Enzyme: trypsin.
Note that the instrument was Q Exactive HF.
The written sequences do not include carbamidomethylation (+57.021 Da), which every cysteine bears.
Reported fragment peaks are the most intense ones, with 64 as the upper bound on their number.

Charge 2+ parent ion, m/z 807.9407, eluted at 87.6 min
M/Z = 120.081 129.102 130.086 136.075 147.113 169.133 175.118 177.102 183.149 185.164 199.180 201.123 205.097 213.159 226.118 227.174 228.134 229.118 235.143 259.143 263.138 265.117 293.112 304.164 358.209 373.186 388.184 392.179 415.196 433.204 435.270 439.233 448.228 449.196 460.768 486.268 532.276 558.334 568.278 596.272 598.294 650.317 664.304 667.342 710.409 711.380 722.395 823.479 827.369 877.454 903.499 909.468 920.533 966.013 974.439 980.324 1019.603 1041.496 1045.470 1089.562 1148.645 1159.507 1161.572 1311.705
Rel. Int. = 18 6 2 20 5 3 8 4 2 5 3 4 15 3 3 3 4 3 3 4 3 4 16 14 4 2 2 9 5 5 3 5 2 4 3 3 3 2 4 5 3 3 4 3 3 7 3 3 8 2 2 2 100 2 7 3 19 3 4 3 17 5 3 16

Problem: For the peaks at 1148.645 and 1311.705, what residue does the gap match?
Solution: The two peaks differ by 163.060; this matches tyrosine (Y), residue mass 163.063.

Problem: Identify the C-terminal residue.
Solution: Arginine, symbol R.

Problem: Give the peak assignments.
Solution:
mz,ion
175.118,y1
435.270,y3
823.479,y6
920.533,y7
460.768,y7(2+)
1019.603,y8
1148.645,y9
1311.705,y10
205.097,b2
304.164,b3
596.272,b5
903.499,y7-NH3
177.102,a2
568.278,a5
199.180,int. IL-CO
201.123,int. EV-CO
226.118,int. PQ
227.174,int. IL
229.118,int. EV
235.143,int. VY-CO
263.138,int. VY
265.117,int. YE-CO
293.112,int. YE
373.186,int. PQF
392.179,int. VYE
486.268,int. PQFI
120.081,F immonium
136.075,Y immonium

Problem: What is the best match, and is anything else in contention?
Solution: FGVYEVPQFILFR [almost certain, 99%]

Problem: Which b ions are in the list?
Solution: b2, b3 and b5.

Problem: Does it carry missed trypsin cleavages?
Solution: None were missed.

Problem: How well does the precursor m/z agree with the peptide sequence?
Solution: Computed m/z 807.9376, giving +3.9 ppm error.

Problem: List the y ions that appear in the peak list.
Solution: y1, y3, y6, y7, y8, y9 and y10.